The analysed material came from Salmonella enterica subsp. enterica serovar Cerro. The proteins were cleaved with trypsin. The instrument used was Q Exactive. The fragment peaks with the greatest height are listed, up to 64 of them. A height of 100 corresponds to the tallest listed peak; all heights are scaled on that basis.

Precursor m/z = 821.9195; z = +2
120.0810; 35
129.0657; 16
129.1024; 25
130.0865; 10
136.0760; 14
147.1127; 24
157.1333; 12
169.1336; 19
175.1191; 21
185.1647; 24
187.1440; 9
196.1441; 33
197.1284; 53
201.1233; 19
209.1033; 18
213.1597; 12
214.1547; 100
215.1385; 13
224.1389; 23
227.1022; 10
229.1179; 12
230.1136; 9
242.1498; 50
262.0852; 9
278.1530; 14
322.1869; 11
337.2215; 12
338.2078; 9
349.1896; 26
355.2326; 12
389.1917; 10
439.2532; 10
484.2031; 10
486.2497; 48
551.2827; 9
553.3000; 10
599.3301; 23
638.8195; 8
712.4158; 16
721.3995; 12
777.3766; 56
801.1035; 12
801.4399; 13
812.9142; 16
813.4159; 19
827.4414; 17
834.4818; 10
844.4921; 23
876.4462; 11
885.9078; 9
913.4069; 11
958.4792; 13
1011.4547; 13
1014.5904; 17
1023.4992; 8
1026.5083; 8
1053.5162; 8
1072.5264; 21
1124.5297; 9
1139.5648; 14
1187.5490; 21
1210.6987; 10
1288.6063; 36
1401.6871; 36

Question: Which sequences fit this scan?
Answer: QILTDNMDILHAMK [very strong, 99%]

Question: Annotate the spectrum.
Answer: 214.1547 [a2+], 197.1284 [internal LT-H2O], 242.1498 [b2+], 486.2497 [y4+], 1401.6871 [y12+], 1288.6063 [y11+], 349.1896 [y3+], 129.1024 [y1-H2O+], 147.1127 [y1+], 599.3301 [y5+], 224.1389 [b2-H2O+], 1072.5264 [y9+], 1187.5490 [y10+], 813.4159 [precursor-H2O++ M+1], 201.1233 [internal DI-CO], 209.1033 [internal HA], 827.4414 [y7+], 812.9142 [precursor-H2O++], 712.4158 [y6+], 1139.5648 [b10-H2O+], 278.1530 [y2+], 215.1385 [internal LT], 958.4792 [y8+], 355.2326 [b3+], 229.1179 [internal DI], 337.2215 [b3-H2O+], 913.4069 [b8-H2O+], 322.1869 [internal LHA], 553.3000 [b5-H2O+], 130.0865 [y1-NH3+], 439.2532 [b4-NH3+], 187.1440 [internal LT-CO], 338.2078 [b3-NH3+], 638.8195 [b11-H2O++]